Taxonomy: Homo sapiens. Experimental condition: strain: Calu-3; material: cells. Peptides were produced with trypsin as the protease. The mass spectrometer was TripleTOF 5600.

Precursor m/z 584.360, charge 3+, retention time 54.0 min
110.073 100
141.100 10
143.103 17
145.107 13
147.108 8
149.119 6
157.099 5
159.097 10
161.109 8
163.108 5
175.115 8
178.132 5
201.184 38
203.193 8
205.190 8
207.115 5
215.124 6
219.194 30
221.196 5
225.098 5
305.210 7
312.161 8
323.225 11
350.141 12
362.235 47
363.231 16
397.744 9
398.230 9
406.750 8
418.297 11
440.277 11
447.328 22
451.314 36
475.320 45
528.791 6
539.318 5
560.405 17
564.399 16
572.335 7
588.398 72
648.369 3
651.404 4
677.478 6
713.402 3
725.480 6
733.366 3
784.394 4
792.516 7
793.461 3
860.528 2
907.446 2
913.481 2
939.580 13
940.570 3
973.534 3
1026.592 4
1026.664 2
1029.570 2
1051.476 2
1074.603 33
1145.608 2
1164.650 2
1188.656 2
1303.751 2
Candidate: [iTRAQ8plex]-GLLHSFDLLK[iTRAQ8plex]
Confidence: confident
Formula: C68[13C]14H135N19[15N]2O20; Protein match: Eukaryotic translation initiation factor 2A (EIF2A, Q9BY44); Organism: Homo sapiens; Neutral mass: 1750.058 Da; Residues whose order the peaks leave open: none
Ion assignments: 110.073 (imm. H); 225.098 (int HS); 305.210 (intact tag); 362.235 (b1+); 363.231 (b4++); 397.744 (b5-H2O++); 406.750 (b5++); 447.328 (a2+); 451.314 (y1+); 475.320 (b2+); 528.791 (b7-H2O++); 560.405 (a3+); 564.399 (y2+); 588.398 (b3+); 677.478 (y3+); 792.516 (y4+); 939.580 (y5+); 1074.603 (b7+)